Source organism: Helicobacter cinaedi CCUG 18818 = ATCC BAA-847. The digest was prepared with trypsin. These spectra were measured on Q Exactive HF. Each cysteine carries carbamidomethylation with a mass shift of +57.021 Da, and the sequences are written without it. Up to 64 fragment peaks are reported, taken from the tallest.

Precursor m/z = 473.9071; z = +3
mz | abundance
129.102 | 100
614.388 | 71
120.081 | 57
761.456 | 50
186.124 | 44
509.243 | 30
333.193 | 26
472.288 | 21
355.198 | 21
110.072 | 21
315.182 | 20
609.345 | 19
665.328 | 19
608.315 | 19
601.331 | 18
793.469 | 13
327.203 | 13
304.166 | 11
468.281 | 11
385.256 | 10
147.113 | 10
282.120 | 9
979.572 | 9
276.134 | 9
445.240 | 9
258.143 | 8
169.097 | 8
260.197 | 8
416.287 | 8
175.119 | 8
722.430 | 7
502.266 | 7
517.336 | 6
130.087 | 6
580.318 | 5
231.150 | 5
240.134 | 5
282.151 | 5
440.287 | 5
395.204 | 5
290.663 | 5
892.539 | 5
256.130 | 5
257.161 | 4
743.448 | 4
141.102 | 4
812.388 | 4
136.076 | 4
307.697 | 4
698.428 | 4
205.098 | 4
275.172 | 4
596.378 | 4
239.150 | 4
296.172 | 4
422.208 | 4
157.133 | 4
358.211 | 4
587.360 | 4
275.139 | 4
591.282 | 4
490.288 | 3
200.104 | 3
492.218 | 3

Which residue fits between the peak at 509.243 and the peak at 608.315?
The observed gap, 99.072, agrees with the residue mass of valine (V), 99.068.

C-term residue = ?
Lysine (K)

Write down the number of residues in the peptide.
Number of residues: 13.

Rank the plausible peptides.
SGHLNVFGVSM(+15.99)QK
Certainty: firm, 99%
Not ruled out: n/a

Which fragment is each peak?
imm. H 110.072
imm. F 120.081
y(1)-H2O 129.102
y(1)-NH3 130.087
y(1) 147.113
y(2)-H2O 257.161
y(2)-NH3 258.143
y(2) 275.172
b(3) 282.120
internal-VFG 304.166
internal-LNV 327.203
y(3)-CH4SO 358.211
b(4) 395.204
y(3) 422.208
y(4)-CH4SO 445.240
b(5)-NH3 492.218
b(5) 509.243
a(6) 580.318
b(6)-NH3 591.282
y(6)-CH4SO 601.331
b(6) 608.315
y(6) 665.328

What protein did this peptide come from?
ABC transporter, ATP-binding protein (ftsE, A0AAI8MQC3), residues 58 to 70.

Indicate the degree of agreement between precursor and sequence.
Error in ppm: +1.3 (calculated m/z 473.9065).